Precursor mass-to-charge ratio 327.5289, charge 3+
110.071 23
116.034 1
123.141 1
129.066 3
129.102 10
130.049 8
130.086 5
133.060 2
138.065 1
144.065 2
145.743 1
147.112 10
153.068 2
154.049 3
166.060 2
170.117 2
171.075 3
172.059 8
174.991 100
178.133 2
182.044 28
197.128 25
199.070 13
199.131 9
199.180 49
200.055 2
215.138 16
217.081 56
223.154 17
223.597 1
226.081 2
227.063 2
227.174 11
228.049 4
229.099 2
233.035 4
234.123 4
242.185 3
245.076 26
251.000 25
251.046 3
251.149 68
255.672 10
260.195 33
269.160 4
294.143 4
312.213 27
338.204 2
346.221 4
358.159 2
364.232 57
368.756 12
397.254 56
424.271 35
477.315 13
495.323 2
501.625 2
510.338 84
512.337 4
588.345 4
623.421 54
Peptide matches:
  N(deam)ELLLHLK: 0.99
PTMs: deamidation on N1
Calculated mass: 979.5702 Da
Precursor mass error: -5.5 ppm
Explained intensity: 70%
Organism: Homo sapiens
Order not fixed by the main ion series: N1-E2
Peak assignments:
m/z 147.112: y1
m/z 260.195: y2
m/z 397.254: y3
m/z 199.131: y3^2+
m/z 510.338: y4
m/z 255.672: y4^2+
m/z 623.421: y5
m/z 312.213: y5^2+
m/z 368.756: y6^2+
m/z 245.076: b2
m/z 358.159: b3
m/z 129.102: y1-H2O
m/z 130.086: y1-NH3
m/z 242.185: y2-H2O
m/z 424.271: y7-H2O^2+
m/z 227.063: b2-H2O
m/z 228.049: b2-NH3
m/z 217.081: a2
m/z 199.180: internal LL-CO
m/z 223.154: internal LH-CO
m/z 227.174: internal LL
m/z 251.149: internal LH
m/z 364.232: internal LLH
m/z 477.315: internal LLLH
m/z 110.071: imm. H

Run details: The sample comes from Homo sapiens. Enzyme used for proteolysis: trypsin. The experiment used HCD for fragmentation.